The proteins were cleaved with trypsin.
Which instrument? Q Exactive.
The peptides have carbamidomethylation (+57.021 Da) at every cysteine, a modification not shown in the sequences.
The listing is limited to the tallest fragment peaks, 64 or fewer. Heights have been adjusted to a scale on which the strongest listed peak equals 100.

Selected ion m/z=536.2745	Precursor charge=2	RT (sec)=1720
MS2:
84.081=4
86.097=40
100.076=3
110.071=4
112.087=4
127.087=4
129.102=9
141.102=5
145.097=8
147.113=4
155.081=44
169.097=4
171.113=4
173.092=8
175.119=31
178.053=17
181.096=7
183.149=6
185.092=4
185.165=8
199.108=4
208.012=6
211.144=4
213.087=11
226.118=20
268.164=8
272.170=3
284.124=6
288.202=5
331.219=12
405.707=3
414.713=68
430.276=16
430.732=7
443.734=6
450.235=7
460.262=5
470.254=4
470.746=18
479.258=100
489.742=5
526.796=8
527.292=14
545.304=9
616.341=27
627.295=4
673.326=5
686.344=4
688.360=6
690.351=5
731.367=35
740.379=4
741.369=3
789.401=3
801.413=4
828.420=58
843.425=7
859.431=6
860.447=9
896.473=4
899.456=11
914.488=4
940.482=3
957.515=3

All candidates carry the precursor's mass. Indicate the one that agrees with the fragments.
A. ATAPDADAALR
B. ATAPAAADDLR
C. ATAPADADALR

Answer: A
How many b and y ions does each candidate match? 11 for A, 8 for B and 9 for C.

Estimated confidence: secure, 99%
Identified fragments: 86.097 immonium L/I | 112.087 immonium R-NH3 | 141.102 internal AP-CO | 145.097 a2+ | 155.081 b2-H2O+ | 169.097 internal AP | 173.092 b2+ | 175.119 y1+ | 185.092 internal PD-CO | 213.087 internal PD | 226.118 b3-H2O+ | 284.124 internal APD | 288.202 y2+ | 405.707 y8-H2O++ | 414.713 y8++ | 430.276 y4+ | 450.235 y9++ | 527.292 y5-H2O+ | 545.304 y5+ | 616.341 y6+ | 731.367 y7+ | 828.420 y8+ | 899.456 y9+
Likely interfering peptide: IPGLTEERR [z=2] - 211.144 b2+ | 268.164 b3+ | 331.219 y2+ | 460.262 y3+ | 690.351 y5+ | 740.379 b7+ | 957.515 y8+